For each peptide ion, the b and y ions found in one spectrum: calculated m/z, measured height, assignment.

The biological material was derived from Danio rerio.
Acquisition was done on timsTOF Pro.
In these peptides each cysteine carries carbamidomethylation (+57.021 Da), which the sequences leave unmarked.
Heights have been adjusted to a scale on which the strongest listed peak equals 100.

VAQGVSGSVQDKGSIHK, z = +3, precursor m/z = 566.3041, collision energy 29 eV
284.172;23 "y(2)"|299.171;65 "b(3)"|335.206;32 "y(6)(2+)"|
356.193;33 "b(4)"|392.719;34 "y(7)(2+)"|397.256;7 "y(3)"|
455.261;5 "b(5)"|456.749;33 "y(8)(2+)"|484.288;22 "y(4)"|
506.283;78 "y(9)(2+)"|541.309;96 "y(5)"|542.293;16 "b(6)"|
549.799;37 "y(10)(2+)"|578.309;68 "y(11)(2+)"|578.801;67 "b(12)(2+)"|
599.315;28 "b(7)"|607.312;30 "b(13)(2+)"|621.826;84 "y(12)(2+)"|
669.404;23 "y(6)"|671.360;41 "y(13)(2+)"|686.347;31 "b(8)"|
699.870;100 "y(14)(2+)"|763.900;45 "y(15)(2+)"|784.431;22 "y(7)"|
785.415;13 "b(9)"|799.418;44 "y(16)(2+)"|912.490;60 "y(8)"|
1011.558;6 "y(9)"|1098.590;5 "y(10)"|1155.612;23 "y(11)"|
1242.644;11 "y(12)"

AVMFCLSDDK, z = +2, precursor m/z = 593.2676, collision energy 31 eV
262.140;73 "y(2)"|302.153;12 "b(3)"|377.167;27 "y(3)"|
449.222;100 "b(4)"|464.199;57 "y(4)"|577.283;37 "y(5)"|
737.313;63 "y(6)"|809.368;65 "b(7)"|884.382;76 "y(7)"|
1015.422;39 "y(8)"|1114.491;12 "y(9)"

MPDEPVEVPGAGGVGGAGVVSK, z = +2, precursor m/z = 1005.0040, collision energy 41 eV
333.213;85 "y(3)"|344.127;73 "b(3)"|473.170;85 "b(4)"|
489.303;48 "y(5)"|560.340;69 "y(6)"|570.223;79 "b(5)"|
669.291;29 "b(6)"|674.383;71 "y(8)"|773.452;38 "y(9)"|
798.334;100 "b(7)"|830.473;21 "y(10)"|887.495;83 "y(11)"|
897.402;77 "b(8)"|994.455;38 "b(9)"|1112.606;40 "y(14)"|
1122.514;42 "b(11)"|1211.674;19 "y(15)"|1340.717;23 "y(16)"|
1665.881;79 "y(19)"